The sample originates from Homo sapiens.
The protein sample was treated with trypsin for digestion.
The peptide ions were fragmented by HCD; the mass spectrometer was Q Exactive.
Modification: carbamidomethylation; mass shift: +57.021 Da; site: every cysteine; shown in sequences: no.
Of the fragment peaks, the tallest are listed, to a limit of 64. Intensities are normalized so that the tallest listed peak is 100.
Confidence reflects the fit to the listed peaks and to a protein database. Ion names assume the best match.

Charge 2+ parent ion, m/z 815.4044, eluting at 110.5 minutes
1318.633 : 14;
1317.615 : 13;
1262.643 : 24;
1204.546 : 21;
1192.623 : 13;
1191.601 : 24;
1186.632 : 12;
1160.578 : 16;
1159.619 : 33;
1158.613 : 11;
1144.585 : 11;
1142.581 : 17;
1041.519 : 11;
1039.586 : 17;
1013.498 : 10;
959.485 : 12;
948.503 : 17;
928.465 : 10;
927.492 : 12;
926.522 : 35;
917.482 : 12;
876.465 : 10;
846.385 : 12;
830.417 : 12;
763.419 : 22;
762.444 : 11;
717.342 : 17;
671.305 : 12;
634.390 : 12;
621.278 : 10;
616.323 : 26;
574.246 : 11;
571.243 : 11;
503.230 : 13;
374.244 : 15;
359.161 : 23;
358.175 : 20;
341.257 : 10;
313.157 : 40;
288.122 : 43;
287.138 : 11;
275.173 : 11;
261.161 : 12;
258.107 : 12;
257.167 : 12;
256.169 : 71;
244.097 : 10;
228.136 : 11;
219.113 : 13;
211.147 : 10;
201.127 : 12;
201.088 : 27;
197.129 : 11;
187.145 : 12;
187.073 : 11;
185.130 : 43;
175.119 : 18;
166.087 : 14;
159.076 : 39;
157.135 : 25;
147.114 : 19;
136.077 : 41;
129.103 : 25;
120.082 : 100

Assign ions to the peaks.
166.087 y1, 313.157 y2, 928.465 y7, 1142.581 y9, 159.076 b2, 288.122 b3, 359.161 b4, 1204.546 b11, 1317.615 b12, 571.243 b6-18, 503.230 internal TTHY, 120.082 immonium F, 136.077 immonium Y

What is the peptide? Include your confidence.
#1 TGEAETITTHYLFF (99%)

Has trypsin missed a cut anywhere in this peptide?
No missed cleavages.

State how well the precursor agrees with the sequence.
m/z (calc) = 815.3934; error = +13.5 ppm.